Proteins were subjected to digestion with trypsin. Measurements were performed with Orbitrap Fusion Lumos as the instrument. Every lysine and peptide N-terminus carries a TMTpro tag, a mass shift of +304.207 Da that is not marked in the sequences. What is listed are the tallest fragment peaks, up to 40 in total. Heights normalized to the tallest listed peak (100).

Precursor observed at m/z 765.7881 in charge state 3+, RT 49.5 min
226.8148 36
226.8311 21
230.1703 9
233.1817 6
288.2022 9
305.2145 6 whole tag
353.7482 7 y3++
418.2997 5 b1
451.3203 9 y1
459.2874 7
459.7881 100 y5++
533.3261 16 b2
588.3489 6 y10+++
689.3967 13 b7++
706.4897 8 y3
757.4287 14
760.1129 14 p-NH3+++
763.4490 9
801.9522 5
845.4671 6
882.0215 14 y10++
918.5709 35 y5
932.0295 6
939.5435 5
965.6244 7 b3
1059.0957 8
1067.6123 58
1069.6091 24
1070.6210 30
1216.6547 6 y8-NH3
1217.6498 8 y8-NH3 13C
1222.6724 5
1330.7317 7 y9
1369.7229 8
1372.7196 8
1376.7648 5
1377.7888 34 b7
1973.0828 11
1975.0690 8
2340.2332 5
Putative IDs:
- IDKPEADPDRVK - confident
Modified residues: only the fixed ones
Elemental formula: C83[13C]21H174N20[15N]6O30
Calculated monoisotopic mass: 2294.3416 Da
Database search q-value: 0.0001
Observed mass: 2294.342 Da
Residues whose order the peaks leave open: P4-D7, P8-D9, R10-V11